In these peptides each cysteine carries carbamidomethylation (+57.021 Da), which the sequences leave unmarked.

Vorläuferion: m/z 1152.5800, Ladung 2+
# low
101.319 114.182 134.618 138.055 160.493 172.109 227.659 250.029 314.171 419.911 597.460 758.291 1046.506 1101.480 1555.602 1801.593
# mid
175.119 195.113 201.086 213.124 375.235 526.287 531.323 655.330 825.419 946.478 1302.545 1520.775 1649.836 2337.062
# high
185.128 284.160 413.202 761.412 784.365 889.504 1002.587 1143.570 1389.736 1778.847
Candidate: (+42.01)-AVAEIEEMCNILKTEGVTVR (fairly confident)
Modified residues: acetylation on the N-terminus; Molecular formula: C97H166N26O34S2; Calculated monoisotopic mass: 2303.1501 Da; Matched intensity: 87%; Bond coverage: 13 of 19; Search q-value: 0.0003; Source protein: Glycine amidinotransferase, mitochondrial (GATM, P50440); Position in protein: 123-142; Observed mass: 2303.145 Da; Stretches of unproven order: A1-V2, C9-I11, T14-E15, G16-V17, T18-V19
Fragment matches: 175.12 is y1; 185.13 is a2; 195.11 is b2-H2O; 201.09 is internal AE; 213.12 is b2; 284.16 is b3; 314.17 is internal AEI; 375.24 is y3; 413.20 is b4; 526.29 is b5; 531.32 is y5; 655.33 is b6; 761.41 is y7; 784.37 is b7; 825.42 is y14(2+); 889.50 is y8; 946.48 is y16(2+); 1002.59 is y9; 1046.51 is y18(2+); 1143.57 is prec-H2O(2+); 1302.55 is b11; 1389.74 is y12; 1520.78 is y13; 1649.84 is y14; 1778.85 is y15

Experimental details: The sample derives from Homo sapiens. Biopsies homogenised in RIPA with inhibitors; pools of five per outcome separated by SDS-PAGE, lanes cut into horizontal slices, in-gel reduction, alkylation and trypsin digestion; nano-UHPLC-MS/MS on Q Exactive HF, label-free. Recorded for this sample: run type: fraction series; material: kidney cortex biopsy, pooled; fraction: gel slice 14. Cleavage enzyme: trypsin. The peptides were measured on Q Exactive HF.